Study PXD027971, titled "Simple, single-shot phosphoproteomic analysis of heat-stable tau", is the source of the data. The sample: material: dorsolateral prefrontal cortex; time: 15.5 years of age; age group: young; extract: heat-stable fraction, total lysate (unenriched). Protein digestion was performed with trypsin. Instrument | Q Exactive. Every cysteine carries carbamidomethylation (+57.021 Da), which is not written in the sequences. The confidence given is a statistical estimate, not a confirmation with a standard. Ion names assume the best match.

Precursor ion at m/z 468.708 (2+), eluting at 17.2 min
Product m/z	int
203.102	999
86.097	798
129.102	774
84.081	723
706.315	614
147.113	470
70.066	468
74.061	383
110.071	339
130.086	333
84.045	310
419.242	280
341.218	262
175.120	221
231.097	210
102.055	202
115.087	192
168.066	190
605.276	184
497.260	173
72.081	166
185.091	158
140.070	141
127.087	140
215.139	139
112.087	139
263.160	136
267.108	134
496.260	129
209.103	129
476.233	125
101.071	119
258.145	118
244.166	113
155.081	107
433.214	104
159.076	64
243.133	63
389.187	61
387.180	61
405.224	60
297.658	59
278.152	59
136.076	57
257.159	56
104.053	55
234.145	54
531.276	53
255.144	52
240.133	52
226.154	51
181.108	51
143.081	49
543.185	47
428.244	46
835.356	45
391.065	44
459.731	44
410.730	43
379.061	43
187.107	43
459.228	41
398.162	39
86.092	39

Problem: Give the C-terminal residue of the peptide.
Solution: Lysine, K.

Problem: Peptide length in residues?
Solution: It contains 8 residues.

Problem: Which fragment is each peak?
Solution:
ion	m/z
a2	203.102
y1-H2O	129.102
K-NH3 immonium	84.081
y6	706.315
y1	147.113
a1	74.061
y1-NH3	130.086
E-H2O immonium	84.045
b2	231.097
E immonium	102.055
Q immonium	101.071
y3-NH3	389.187
y2	278.152
M immonium	104.053
y7	835.356

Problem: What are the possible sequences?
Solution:
#1 TEGNEQMK, good

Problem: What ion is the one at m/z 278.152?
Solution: Peak at m/z 278.152, assigned y2: the last 2 residues (MK), charge 1+.

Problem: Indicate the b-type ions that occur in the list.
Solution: b2.